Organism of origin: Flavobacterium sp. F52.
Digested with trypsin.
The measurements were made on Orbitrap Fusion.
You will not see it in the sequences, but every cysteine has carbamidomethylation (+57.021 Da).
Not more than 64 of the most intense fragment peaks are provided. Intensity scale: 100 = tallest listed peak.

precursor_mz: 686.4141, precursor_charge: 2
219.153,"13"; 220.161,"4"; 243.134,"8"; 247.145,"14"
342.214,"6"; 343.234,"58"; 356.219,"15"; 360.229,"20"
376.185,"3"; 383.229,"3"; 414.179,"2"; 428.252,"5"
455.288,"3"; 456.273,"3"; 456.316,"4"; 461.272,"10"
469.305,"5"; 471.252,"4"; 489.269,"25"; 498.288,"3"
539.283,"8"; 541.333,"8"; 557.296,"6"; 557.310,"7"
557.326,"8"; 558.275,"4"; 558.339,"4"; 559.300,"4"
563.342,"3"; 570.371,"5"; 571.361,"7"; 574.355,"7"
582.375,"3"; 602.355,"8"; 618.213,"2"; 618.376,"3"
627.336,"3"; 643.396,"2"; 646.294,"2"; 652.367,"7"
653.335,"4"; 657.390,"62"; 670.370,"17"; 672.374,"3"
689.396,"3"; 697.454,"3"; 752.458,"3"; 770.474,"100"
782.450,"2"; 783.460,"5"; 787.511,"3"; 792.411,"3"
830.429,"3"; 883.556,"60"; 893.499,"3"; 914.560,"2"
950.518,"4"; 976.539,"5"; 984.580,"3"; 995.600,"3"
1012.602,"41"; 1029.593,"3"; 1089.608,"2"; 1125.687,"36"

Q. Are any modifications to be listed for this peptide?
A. No modifications to list.

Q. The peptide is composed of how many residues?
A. It has 12 residues.

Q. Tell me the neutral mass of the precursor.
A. 1370.814 Da, where the mass equals 2 times (m/z − 1.00728).

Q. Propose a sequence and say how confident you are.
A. FVLEILSNIPVK
Confidence: 99%

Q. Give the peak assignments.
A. a2 (219.153); int. LE (243.134); b2 (247.145); b3-H2O (342.214); y3 (343.234); int. LEI (356.219); b3 (360.229); int. ILSN (428.252); int. VLEI (455.288); y4 (456.316); a4 (461.272); b4-H2O (471.252); b4 (489.269); y9-NH3 2+ (498.288); y10 2+ (563.342); a5 (574.355); b5 (602.355); y6 (657.390); y7-H2O (752.458); y7 (770.474); y8 (883.556); y9 (1012.602); b9 (1029.593); y10 (1125.687)

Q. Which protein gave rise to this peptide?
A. Cytosol non-specific dipeptidase (NU08_3654, A0A444VUF1, Flavobacterium anhuiense), residues 475 to 486.

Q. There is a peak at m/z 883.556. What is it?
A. You are looking at y8 at m/z 883.556, which corresponds to the last 8 residues (ILSNIPVK), charge 1+.

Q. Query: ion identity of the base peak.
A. The signal at m/z 770.474 corresponds to y7, namely the last 7 residues (LSNIPVK), charge 1+.

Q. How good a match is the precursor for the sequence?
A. A theoretical m/z of 686.4159 puts the error at -2.7 ppm.